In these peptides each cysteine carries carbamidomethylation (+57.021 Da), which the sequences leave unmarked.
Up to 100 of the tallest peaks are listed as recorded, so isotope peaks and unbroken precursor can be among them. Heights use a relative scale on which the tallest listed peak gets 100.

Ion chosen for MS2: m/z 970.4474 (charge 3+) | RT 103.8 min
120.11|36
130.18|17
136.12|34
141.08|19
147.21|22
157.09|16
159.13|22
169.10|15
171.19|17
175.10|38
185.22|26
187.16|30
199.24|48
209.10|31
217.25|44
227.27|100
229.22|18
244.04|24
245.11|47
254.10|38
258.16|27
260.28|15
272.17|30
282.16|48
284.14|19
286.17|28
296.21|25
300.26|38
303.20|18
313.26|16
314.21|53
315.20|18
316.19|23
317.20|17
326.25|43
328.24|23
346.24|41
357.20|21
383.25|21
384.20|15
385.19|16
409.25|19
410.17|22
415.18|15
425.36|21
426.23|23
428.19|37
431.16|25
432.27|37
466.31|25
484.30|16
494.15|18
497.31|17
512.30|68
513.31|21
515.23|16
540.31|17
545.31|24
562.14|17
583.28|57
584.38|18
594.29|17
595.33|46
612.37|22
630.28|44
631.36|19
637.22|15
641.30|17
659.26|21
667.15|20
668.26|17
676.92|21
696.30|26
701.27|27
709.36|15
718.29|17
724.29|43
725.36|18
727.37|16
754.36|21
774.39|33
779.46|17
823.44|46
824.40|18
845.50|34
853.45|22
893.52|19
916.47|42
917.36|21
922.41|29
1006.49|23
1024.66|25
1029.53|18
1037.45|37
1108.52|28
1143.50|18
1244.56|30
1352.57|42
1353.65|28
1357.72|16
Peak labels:
175.10	y1
303.20	y2
466.31	y3
595.33	y4
724.29	y5
823.44	y6
922.41	y7
1037.45	y8
1108.52	y9
1352.57	y11
676.92	y11^2+
727.37	y12^2+
300.26	b2
428.19	b3
515.23	b4
630.28	b5
701.27	b6
779.46	b14^2+
157.09	y1-H2O
286.17	y2-NH3
282.16	b2-H2O
410.17	b3-H2O
272.17	a2
120.11	imm F
136.12	imm Y
159.13	imm W
631.36	b5 M+1
725.36	y5 M+1
824.40	y6 M+1
1353.65	y11 M+1
Candidates, best first:
1) [Acetyl]-AWQSDAPTPESPFTPFADVVEEYQR (confidence 90%)
Modified residues: acetylation on the N-terminus
Molecular formula: C132H185N31O44
Calculated mass: 2908.3192 Da
Mass error: +0.4 ppm
Cleavages seen: 16 of 24

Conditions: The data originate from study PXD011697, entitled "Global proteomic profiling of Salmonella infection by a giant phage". Proteins were proteolysed with trypsin. The mass spectrometer used for acquisition was Orbitrap Fusion Lumos. Fragment tolerance: 0.5 m/z.